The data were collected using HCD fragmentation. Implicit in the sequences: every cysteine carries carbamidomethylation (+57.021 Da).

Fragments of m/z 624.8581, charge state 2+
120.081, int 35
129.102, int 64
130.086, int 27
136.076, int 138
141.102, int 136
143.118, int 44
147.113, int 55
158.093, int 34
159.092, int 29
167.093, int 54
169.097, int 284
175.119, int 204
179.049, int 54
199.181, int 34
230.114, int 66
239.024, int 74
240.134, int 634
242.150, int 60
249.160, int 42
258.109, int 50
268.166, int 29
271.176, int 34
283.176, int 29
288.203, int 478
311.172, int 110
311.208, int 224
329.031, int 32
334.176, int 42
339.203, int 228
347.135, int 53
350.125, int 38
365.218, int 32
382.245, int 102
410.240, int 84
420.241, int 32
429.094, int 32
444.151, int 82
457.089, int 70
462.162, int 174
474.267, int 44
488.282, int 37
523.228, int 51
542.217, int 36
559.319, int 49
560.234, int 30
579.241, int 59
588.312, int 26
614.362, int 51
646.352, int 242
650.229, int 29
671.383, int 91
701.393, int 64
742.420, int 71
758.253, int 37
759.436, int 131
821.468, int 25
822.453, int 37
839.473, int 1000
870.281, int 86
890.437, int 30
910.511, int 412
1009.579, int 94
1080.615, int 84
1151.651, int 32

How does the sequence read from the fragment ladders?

With m/z 624.8581 and charge 2+, the precursor has a neutral mass of 1247.702 Da.

Beginning at water plus a proton (19.018), read the y ions from the C-terminus:
y1 175.119: +156.101 = R
y? 614.362: +439.243 = unidentified residues
y? 671.383: +57.021 = G
y? 742.420: +71.037 = A
y? 839.473: +97.053 = P
y? 910.511: +71.038 = A
y? 1009.579: +99.068 = V
y? 1080.615: +71.036 = A
y? 1151.651: +71.036 = A
Subtracting the last y ion from MH+: 97.06 = P

The b ions, taken from the N-terminus, build up from a proton (1.007):
b2 169.097: +168.090 = a gap (could be A + P, in either order)
b3 240.134: +71.037 = A
b4 339.203: +99.069 = V
b5 410.240: +71.037 = A

These singly charged ions give only part of the sequence: PAAVAPAG[439.243 Da]R.

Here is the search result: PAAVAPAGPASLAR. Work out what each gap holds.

The gap of 439.243 is PASLA, calculated 439.243.
The whole peptide comes to 1247.699 Da, against 1247.702 measured.

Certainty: 99%
Marked peaks: 839.473 -> y9, 240.134 -> b3, 910.511 -> y10, 169.097 -> b2, 339.203 -> b4, 311.208 -> a4, 175.119 -> y1, 141.102 -> a2, 382.245 -> a5, 1009.579 -> y11, 671.383 -> y7, 1080.615 -> y12, 410.240 -> b5, 742.420 -> y8, 242.150 -> int. AAV, 614.362 -> y6, 822.453 -> y9-NH3, 158.093 -> y1-NH3, 420.241 -> y9^2, 1151.651 -> y13, 268.166 -> int. VAP, 821.468 -> y9-H2O